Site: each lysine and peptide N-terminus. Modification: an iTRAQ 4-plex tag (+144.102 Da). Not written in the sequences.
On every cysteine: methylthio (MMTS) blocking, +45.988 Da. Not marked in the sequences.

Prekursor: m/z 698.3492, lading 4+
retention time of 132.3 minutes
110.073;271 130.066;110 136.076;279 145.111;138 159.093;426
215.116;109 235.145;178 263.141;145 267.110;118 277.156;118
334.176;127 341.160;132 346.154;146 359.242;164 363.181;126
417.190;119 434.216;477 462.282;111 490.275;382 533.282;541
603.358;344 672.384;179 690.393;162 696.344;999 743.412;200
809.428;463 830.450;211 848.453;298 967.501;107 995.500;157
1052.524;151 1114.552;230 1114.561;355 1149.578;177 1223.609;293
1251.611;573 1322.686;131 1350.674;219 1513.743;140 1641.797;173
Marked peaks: y3 +MGR at 363.181, y4 +A at 434.216, y5 +V at 533.282, y6 +Y at 696.344, y7 +L at 809.428, y8 +W at 995.500, y9 +G at 1052.524, y10 +P at 1149.578, b2 +IT at 359.242, b3 +M at 490.275, b4 +L at 603.358, b5 +S at 690.393, b7 +AS at 848.453, b9 +HE at 1114.561, b10 +H at 1251.611, b11 +V at 1350.674, b12 +Y at 1513.743, b13 +Q at 1641.797, y2-NH3 at 215.116, y3-NH3 at 346.154, y4-NH3 at 417.190, b5-H2O at 672.384, b6-H2O at 743.412, b7-H2O at 830.450, b8-H2O at 967.501, a3 at 462.282, a11 at 1322.686, int. YVA at 334.176, int. PGW at 341.160, immonium H at 110.073, immonium Y at 136.076, immonium W at 159.093
First choice: ITMLSASHEHVYQPGWLYVAMGR 99%
Formula: C124[13C]3H192N33[15N]O33S2
Protein match: NAD(P)/FAD-dependent oxidoreductase (DN052_09350, A0A2W1K2S0)

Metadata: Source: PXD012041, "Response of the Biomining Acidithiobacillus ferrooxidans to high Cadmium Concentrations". Taxon: Acidithiobacillus ferrooxidans ATCC 53993. Experimental condition: strain: ATCC 53993; material: cells; itraq mix: control (114), adapted to 100 mM CdSO4 (115), 60 min shock in 75 mM CdSO4 (116). The proteins were cleaved with trypsin. MS used: TripleTOF 5600.